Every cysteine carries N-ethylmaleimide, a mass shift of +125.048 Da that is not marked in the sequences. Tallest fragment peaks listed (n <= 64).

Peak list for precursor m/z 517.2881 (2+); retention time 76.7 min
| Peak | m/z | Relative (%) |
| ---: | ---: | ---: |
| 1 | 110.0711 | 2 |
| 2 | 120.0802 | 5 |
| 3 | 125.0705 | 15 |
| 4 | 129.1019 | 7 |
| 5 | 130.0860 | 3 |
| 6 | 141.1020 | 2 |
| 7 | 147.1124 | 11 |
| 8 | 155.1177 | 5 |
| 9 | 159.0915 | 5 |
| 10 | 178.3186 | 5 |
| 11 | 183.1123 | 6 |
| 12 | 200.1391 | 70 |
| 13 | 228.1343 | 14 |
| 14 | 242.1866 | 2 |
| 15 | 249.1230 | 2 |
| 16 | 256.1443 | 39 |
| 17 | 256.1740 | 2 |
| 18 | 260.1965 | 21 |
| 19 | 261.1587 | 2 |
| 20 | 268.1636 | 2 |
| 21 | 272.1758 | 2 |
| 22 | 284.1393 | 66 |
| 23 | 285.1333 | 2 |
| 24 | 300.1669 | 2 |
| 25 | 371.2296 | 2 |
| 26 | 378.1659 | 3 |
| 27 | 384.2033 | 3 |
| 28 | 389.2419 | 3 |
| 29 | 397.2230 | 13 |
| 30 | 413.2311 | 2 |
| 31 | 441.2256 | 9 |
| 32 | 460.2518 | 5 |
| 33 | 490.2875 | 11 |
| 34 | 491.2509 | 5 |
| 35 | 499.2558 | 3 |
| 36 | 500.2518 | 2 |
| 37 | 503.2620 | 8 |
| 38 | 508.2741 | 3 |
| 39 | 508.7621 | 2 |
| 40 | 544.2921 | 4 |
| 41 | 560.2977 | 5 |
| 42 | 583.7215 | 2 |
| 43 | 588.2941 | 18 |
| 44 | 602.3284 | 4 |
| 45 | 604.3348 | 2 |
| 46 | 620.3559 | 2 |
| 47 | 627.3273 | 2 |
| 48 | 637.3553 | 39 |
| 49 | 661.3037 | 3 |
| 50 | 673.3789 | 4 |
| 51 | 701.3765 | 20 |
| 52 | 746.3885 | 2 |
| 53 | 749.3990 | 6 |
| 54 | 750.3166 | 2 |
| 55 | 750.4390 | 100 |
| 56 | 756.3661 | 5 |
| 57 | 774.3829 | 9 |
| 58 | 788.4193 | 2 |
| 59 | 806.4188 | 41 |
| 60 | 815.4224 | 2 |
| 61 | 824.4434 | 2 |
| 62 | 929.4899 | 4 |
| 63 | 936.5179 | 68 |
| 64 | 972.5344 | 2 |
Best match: PWIFTELK (firm)
PTMs: none | Elemental formula: C52H76N10O12 | Calculated monoisotopic mass: 1032.5644 Da | Precursor mass error: -2.7 ppm | Bonds covered: 7 of 7 | Order not shown by the fragments: none
Interpreted peaks: 147.1124 -> y1 +K; 260.1965 -> y2 +L; 389.2419 -> y3 +E; 490.2875 -> y4 +T; 637.3553 -> y5 +F; 750.4390 -> y6 +I; 936.5179 -> y7 +W; 284.1393 -> b2 +PW; 397.2230 -> b3 +I; 544.2921 -> b4 +F; 774.3829 -> b6 +TE; 129.1019 -> y1-H2O; 130.0860 -> y1-NH3; 242.1866 -> y2-H2O; 371.2296 -> y3-H2O; 460.2518 -> y7-NH3++; 627.3273 -> b5-H2O; 756.3661 -> b6-H2O; 256.1443 -> a2; 746.3885 -> a6; 249.1230 -> FT internal; 261.1587 -> IF internal; 378.1659 -> FTE internal; 491.2509 -> IFTE internal; 120.0802 -> imm. F; 159.0915 -> imm. W

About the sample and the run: Species in the dataset: Yarrowia lipolytica and Rhodotorula toruloides. Proteolysis: trypsin. The fragmentation method was HCD.